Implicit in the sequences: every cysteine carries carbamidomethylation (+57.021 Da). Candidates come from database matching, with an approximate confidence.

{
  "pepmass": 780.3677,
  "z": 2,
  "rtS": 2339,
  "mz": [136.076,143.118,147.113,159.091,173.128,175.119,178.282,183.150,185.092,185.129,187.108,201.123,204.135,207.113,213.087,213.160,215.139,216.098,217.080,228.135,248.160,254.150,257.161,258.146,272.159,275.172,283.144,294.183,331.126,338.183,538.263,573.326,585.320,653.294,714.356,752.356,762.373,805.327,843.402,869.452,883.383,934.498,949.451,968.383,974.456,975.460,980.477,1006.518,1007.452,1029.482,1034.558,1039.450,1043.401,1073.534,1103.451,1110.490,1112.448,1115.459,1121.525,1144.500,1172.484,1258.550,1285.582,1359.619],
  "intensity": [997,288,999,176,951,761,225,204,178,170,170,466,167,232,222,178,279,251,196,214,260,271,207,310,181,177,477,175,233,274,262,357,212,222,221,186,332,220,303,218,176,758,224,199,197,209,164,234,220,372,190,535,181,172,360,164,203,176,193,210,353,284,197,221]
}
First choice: SLTNDWEEHMAVK (prob. 0.90)
Elemental formula: C67H102N18O23S
Theoretical neutral mass: 1558.7086 Da
Precursor mass error: +7.9 ppm
Explained intensity: 26%
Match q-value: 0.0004
Measured neutral mass: 1558.721 Da
Residues whose order the peaks leave open: S1-L2, M10-V12
Peak labels: y1 147.113 | a2 173.128 | b2 201.123 | y8 1029.482 | y7 843.402 | y10 1258.550 | internal TND 331.126 | y6 714.356 | y11 1359.619 | y5 585.320 | y9 1144.500 | b9 1112.448 | immonium W 159.091

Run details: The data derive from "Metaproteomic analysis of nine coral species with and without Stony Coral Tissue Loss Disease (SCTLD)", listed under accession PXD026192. Sample conditions: organism: Meandrina meandrites; material: coral nubbin (tissue with skeleton). Cleaved with trypsin. The mass spectrometer used for acquisition was Orbitrap Fusion Lumos.